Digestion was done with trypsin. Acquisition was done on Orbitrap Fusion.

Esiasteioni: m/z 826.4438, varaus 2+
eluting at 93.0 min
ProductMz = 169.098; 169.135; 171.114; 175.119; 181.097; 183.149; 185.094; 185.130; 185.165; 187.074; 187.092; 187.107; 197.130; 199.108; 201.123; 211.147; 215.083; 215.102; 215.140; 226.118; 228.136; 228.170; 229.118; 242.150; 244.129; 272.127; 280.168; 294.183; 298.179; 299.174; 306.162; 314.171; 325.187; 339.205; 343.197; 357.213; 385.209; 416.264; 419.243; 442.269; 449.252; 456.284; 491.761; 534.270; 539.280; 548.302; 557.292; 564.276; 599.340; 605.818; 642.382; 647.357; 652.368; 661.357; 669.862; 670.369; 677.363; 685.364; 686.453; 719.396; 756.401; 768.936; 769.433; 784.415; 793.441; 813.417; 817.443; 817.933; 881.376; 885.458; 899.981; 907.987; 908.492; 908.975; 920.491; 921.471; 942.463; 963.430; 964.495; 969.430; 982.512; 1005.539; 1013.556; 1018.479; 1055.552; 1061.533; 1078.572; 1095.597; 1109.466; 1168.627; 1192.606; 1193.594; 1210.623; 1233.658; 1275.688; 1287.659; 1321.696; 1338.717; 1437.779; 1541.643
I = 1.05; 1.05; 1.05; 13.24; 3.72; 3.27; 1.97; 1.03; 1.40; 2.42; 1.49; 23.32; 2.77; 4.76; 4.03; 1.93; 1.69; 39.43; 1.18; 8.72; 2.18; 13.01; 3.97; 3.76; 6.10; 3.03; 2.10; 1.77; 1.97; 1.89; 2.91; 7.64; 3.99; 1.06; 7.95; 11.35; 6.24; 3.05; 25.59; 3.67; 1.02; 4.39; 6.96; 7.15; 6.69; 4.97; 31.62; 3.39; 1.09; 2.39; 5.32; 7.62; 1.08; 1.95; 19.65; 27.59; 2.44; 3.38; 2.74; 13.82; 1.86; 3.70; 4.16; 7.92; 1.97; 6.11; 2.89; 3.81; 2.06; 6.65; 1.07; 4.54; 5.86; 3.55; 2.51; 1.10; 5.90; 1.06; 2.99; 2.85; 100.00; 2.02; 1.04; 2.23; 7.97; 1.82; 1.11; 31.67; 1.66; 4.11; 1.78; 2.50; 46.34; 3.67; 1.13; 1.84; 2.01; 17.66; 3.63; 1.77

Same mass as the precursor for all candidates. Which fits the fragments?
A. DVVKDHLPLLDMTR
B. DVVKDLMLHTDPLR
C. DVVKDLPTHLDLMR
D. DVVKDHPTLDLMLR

C, peptide DVVKDLPTHLDLMR.

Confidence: 99%
Peaks accounted for: PT-CO internal 171.11; y1+ 175.12; PT-H2O internal 181.10; a2+ 187.11; PT internal 199.11; DL-CO internal 201.12; b2+ 215.10; VK internal 228.17; DL internal 229.12; KD internal 244.13; y2+ 306.16; b3+ 314.17; VKD internal 343.20; KDL internal 357.21; y3+ 419.24; b4+ 442.27; LPTH internal 449.25; VKDL internal 456.28; y8++ 491.76; y4+ 534.27; b5-H2O+ 539.28; y9++ 548.30; b5+ 557.29; PTHLD internal 564.28; y10++ 605.82; a6+ 642.38; y5+ 647.36; b6-H2O+ 652.37; y11++ 669.86; b6+ 670.37; PTHLDL internal 677.36; y12++ 719.40; y13++ 768.94; y13++ iso1 769.43; y6+ 784.42; prec-H2O++ 817.44; prec-NH3++ 817.93; y7+ 885.46; y8-H2O+ 964.50; y8+ 982.51; b9+ 1005.54; y9-NH3+ 1078.57; y9+ 1095.60; y10-H2O+ 1192.61; y10-NH3+ 1193.59; y10+ 1210.62; b11+ 1233.66; y11-NH3+ 1321.70; y11+ 1338.72; y12+ 1437.78